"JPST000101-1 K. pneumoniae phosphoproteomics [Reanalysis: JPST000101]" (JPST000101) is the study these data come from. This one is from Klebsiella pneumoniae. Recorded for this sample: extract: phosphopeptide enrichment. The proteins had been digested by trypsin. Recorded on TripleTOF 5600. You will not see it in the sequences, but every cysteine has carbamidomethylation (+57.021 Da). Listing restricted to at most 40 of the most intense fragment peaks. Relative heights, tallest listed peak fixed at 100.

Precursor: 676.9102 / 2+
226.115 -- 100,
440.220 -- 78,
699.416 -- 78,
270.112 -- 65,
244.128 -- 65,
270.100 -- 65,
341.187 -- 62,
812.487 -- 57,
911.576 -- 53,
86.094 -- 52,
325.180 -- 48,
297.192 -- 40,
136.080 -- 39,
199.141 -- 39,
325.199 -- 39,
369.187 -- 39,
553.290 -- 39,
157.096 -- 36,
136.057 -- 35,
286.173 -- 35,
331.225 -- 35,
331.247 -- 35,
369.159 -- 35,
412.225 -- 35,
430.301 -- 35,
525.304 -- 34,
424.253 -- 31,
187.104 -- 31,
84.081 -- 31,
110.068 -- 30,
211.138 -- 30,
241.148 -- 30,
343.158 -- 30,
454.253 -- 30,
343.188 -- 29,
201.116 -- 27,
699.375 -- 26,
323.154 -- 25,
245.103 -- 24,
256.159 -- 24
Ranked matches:
1) GVSVVVLPGDVALK (prob. 0.90)
Mods: none
Chemical formula: C62H109N15O18
Theoretical neutral mass: 1351.8075 Da
Bonds covered: 5 of 13
Precursor neutral mass: 1351.806 Da
Residues whose order the peaks leave open: G1-V2, P8-D10, V11-K14
Peak identities:
84.081: imm(K-NH3)
86.094: imm(L/I)
157.096: b2
226.115: b3-H2O
244.128: b3
286.173: internal VSV
343.158: internal GDVA
424.253: b5-H2O
430.301: y4
699.416: y7
812.487: y8